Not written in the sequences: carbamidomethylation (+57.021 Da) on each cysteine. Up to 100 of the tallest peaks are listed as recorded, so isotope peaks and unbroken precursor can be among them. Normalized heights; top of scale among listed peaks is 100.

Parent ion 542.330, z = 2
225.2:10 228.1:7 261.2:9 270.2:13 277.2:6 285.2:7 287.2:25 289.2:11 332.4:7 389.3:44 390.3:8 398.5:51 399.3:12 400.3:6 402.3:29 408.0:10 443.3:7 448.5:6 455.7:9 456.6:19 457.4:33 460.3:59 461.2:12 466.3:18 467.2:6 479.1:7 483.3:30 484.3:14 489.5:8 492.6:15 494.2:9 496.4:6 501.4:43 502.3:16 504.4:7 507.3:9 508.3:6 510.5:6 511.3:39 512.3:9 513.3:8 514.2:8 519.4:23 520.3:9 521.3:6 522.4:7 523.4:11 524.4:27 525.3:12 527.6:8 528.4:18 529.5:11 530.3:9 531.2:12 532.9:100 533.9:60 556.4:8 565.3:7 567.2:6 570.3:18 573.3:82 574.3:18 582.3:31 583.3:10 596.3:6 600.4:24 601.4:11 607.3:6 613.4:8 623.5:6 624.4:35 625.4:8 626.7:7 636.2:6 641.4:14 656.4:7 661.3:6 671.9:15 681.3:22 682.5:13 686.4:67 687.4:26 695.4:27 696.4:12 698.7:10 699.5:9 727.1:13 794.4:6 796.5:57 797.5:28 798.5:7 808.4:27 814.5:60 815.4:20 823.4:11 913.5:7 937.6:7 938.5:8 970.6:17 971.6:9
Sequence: IGVQILAGANK
ID confidence: high, 99%
PTMs: none
Theoretical neutral mass: 1082.6448 Da
Intensity explained: 38%
Cleavages seen: 9 of 10
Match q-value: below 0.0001
Organism: Magallana gigas
Neutral mass: 1082.645 Da
Fragment assignments:
573.3	y6
686.4	y7
814.5	y8
460.3	y5
389.3	y4
511.3	b5
624.4	b6
457.4	y9++
695.4	b7
687.4	y7 isotope
287.2	y6++
815.4	y8 isotope
574.3	y6 isotope
970.6	y10
270.2	b3
461.2	y5 isotope
696.4	b7 isotope
408.0	y8++
512.3	b5 isotope
971.6	y10 isotope
261.2	y2
625.4	b6 isotope
390.3	y4 isotope
937.6	b10
443.3	y5-NH3
913.5	y9
607.3	b6-NH3

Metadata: The sample derives from Magallana gigas. Protease used: trypsin. Fragment masses are of low resolution, good to about 0.5 m/z.